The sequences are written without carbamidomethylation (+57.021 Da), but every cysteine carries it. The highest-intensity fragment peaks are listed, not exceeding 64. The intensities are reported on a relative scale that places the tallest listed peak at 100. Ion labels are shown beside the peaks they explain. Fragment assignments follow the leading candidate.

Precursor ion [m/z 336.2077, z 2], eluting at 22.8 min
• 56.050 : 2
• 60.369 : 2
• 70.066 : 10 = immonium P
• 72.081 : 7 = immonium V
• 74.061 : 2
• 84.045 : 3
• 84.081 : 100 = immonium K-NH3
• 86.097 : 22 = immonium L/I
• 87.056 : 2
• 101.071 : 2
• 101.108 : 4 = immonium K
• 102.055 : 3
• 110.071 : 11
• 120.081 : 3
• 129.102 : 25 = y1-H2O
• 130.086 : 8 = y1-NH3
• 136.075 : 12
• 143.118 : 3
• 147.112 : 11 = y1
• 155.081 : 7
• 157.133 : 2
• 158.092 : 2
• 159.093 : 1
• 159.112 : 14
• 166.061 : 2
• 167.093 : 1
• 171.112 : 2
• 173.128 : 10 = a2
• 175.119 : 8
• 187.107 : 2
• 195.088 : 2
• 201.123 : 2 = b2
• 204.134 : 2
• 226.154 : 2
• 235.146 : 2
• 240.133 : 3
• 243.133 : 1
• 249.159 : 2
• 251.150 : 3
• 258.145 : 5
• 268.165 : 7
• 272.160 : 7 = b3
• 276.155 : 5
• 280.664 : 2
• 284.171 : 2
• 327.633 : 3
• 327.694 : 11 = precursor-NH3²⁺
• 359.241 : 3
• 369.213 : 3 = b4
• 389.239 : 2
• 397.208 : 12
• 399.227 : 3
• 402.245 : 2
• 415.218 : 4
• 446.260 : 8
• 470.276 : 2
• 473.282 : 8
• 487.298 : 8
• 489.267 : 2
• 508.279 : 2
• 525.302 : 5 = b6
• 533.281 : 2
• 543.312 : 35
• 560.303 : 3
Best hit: ISAPGVK (low); or ASLPGVK (very low)

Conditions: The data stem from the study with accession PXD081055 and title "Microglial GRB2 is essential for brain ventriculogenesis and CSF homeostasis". The sample was obtained from Mus musculus. Sample details: material: whole brain; genotype: wild type (Grb2 fl/fl control). Digest: trypsin. The instrument was Q Exactive Plus, and the fragmentation method was HCD.